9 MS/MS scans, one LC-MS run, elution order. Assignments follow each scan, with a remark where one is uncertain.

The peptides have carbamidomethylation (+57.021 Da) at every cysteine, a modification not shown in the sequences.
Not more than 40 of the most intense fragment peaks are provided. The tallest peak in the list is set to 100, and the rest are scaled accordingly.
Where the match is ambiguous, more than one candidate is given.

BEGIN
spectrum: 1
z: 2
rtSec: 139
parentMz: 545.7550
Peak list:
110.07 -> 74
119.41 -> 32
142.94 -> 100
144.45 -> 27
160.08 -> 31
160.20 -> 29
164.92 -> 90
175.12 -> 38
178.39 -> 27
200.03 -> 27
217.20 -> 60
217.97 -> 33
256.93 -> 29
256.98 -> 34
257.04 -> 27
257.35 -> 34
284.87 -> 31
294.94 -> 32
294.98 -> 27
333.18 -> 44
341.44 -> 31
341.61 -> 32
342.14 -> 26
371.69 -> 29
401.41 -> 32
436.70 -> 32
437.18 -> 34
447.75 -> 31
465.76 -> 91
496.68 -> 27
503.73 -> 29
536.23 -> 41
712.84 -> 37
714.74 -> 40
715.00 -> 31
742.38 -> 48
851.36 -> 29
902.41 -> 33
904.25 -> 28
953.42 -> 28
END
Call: no confident match

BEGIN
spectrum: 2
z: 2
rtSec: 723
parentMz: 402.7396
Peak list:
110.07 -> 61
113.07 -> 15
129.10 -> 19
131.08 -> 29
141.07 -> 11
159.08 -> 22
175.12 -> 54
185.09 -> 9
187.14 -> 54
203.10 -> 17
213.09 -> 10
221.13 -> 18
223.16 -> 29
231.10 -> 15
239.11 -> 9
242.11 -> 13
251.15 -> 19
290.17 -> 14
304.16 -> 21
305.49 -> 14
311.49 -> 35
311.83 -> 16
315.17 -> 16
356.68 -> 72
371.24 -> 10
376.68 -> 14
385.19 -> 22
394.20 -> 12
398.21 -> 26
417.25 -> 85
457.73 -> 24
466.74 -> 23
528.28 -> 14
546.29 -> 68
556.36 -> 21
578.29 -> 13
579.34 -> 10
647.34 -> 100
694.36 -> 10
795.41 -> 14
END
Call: no confident match

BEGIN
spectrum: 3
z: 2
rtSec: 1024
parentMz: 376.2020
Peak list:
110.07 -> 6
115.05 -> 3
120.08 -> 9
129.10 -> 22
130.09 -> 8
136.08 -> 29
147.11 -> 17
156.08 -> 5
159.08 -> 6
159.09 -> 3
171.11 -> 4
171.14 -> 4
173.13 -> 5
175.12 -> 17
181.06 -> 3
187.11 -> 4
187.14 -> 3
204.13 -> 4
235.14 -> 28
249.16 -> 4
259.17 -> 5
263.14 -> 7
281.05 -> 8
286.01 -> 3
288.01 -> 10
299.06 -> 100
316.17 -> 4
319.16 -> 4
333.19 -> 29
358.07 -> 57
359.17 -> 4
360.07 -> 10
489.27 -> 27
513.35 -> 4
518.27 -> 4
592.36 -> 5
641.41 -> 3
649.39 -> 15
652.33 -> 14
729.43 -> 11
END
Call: VYIGGDK
Match confidence: favoured
Explained peaks: y1-18 at 129.10 | y1-17 at 130.09 | immonium Y at 136.08 | y1 at 147.11 | a2 at 235.14 | b2 at 263.14 | y3 at 319.16 | y5 at 489.27 | y6 at 652.33

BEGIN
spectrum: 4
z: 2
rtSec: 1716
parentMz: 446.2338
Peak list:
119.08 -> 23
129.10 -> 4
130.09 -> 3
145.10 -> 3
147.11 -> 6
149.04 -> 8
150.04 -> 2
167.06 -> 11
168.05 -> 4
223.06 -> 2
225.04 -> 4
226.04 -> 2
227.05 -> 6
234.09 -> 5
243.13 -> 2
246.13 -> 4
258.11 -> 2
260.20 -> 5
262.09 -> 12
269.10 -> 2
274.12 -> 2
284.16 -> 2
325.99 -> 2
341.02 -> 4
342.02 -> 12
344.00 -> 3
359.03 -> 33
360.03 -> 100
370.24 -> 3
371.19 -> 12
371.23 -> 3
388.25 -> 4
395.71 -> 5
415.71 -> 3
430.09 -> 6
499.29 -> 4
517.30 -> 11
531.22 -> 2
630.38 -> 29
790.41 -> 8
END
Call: NM(ox)LDAAIK
Match confidence: favoured
Explained peaks: y1-18 at 129.10 | y1-17 at 130.09 | y1 at 147.11 | a2 at 234.09 | internal DAA at 258.11 | y2 at 260.20 | b2 at 262.09 | internal LDAA at 371.19 | y5-18 at 499.29 | y5 at 517.30 | y6 at 630.38

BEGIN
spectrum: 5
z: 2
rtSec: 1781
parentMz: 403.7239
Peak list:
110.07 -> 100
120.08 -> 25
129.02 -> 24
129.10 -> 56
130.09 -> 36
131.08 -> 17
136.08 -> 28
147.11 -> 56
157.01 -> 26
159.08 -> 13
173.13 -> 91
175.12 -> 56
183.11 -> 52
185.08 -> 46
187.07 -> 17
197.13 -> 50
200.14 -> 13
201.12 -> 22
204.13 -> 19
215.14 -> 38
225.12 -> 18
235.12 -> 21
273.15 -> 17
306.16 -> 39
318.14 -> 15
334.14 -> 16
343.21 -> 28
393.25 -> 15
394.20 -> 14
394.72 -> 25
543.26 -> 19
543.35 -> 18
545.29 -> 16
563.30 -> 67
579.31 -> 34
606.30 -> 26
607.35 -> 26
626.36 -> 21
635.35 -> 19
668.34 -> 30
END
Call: QVGEFVK
Match confidence: uncertain
Explained peaks: immonium F at 120.08 | y1-18 at 129.10 | y1-17 at 130.09 | y1 at 147.11 | a2 at 200.14 | y3 at 393.25 | parent-18^2 at 394.72 | b5-18 at 543.26 | y5 at 579.31

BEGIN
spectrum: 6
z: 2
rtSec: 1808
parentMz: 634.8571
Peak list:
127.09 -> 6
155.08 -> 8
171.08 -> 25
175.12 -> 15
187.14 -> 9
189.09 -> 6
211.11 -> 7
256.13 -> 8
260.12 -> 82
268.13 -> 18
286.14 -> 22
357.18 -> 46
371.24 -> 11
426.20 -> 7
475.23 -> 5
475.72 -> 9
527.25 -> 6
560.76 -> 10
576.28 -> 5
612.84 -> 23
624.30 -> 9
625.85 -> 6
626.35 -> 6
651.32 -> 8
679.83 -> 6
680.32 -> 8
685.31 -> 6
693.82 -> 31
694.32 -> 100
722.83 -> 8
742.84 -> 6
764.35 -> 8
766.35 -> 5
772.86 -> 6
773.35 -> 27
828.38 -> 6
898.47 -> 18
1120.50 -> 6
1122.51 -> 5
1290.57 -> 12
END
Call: TIRPGNLPGSTR
Match confidence: uncertain
Explained peaks: y1 at 175.12 | a2 at 187.14 | b3 at 371.24 | parent-18^2 at 625.85 | parent-17^2 at 626.35 | y9 at 898.47

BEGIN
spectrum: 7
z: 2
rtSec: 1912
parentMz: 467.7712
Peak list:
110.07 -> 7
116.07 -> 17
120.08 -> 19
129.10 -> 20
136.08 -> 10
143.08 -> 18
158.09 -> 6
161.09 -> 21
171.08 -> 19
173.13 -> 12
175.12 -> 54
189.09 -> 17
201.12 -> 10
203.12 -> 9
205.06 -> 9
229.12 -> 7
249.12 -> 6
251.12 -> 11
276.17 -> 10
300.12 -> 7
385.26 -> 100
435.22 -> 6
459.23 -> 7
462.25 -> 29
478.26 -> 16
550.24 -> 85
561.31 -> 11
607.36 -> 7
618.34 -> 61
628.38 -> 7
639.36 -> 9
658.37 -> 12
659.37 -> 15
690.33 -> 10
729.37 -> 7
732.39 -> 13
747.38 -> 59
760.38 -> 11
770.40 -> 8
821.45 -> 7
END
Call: IDVFK(gg)AK
Match confidence: uncertain
Explained peaks: immonium F at 120.08 | y1-18 at 129.10 | a2 at 201.12 | b2 at 229.12 | y4 at 607.36 | y6 at 821.45
Probable co-eluting peptide: STEGVWTR (2+), giving y1 at 175.12 | b2 at 189.09 | y2 at 276.17 | y3 at 462.25 | y4 at 561.31 | y5 at 618.34 | y6 at 747.38

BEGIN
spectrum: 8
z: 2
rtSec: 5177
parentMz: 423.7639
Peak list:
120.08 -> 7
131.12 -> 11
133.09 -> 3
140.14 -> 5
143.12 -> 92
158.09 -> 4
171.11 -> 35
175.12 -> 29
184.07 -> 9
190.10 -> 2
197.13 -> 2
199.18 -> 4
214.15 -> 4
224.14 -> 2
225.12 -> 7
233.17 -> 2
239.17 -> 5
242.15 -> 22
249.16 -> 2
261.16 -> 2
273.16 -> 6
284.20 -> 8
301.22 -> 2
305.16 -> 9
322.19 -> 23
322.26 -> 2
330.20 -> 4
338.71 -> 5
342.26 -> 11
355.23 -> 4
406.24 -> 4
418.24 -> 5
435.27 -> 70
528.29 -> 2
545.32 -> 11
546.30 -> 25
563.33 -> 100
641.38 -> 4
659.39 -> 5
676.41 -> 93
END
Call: GLLQLFR
Match confidence: probable
Modified residues: none
Calculated monoisotopic mass: 845.5123 Da
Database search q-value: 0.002
Protein match: Protein SDA1 (A0A0F7SIR8)
Explained peaks: immonium F at 120.08 | a2 at 143.12 | y1-17 at 158.09 | b2 at 171.11 | y1 at 175.12 | internal LQ-28 at 214.15 | internal LF-28 at 233.17 | internal LQ at 242.15 | internal LF at 261.16 | b3 at 284.20 | y2-17 at 305.16 | y2 at 322.19 | y5-17^2 at 330.20 | y5^2 at 338.71 | internal LLQ at 355.23 | y3-17 at 418.24 | y3 at 435.27 | y4-18 at 545.32 | y4-17 at 546.30 | y4 at 563.33 | y5-17 at 659.39 | y5 at 676.41

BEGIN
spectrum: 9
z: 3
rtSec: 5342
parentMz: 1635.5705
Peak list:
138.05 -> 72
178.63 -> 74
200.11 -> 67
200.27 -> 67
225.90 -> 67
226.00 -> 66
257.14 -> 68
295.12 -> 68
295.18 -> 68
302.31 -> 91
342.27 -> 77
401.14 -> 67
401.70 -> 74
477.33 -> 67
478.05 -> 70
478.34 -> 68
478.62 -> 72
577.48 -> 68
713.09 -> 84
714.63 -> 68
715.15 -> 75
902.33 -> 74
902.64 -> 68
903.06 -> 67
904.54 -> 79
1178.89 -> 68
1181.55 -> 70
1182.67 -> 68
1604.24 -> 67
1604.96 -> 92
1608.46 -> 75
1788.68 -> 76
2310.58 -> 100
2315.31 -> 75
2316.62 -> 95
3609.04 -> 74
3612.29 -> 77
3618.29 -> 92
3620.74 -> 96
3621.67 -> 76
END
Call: unidentified

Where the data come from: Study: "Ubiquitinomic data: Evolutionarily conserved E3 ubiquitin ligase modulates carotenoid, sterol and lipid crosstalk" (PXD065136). The analysed material came from Phaffia rhodozyma. Experimental condition: strain: CBS 6938; material: cells; time: 12 h culture; extract: K-ε-GG ubiquitin remnant peptide enrichment. Proteolysis: trypsin. Instrument: Q Exactive HF-X, HCD.